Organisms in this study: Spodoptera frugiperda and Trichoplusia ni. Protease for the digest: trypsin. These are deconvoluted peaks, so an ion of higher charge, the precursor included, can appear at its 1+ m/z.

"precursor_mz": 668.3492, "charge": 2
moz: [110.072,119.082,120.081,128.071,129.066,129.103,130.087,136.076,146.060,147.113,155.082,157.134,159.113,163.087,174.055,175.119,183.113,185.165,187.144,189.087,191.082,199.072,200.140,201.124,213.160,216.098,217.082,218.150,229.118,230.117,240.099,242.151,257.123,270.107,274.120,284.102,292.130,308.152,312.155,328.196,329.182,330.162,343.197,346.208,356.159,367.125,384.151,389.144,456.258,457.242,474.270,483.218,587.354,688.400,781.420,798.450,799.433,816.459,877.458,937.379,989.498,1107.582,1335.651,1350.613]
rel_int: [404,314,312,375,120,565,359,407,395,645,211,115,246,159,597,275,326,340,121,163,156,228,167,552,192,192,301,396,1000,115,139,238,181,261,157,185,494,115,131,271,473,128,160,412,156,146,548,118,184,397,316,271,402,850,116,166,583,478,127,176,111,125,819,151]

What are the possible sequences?
LDTW[Trp->Kynurenin]QTLQQAK
P(correct): 90%

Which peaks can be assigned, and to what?
147.113 (y1) | 218.150 (y2) | 346.208 (y3) | 474.270 (y4) | 587.354 (y5) | 688.400 (y6) | 816.459 (y7) | 1107.582 (y9) | 229.118 (b2) | 330.162 (b3) | 129.103 (y1-18) | 130.087 (y1-17) | 200.140 (y2-18) | 328.196 (y3-18) | 329.182 (y3-17) | 456.258 (y4-18) | 457.242 (y4-17) | 798.450 (y7-18) | 799.433 (y7-17) | 989.498 (y8-17) | 312.155 (b3-18) | 201.124 (a2) | 343.197 (internal QTL)

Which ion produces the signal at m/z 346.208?
m/z 346.208 = y3; the last 3 residues (QAK), charge 1+.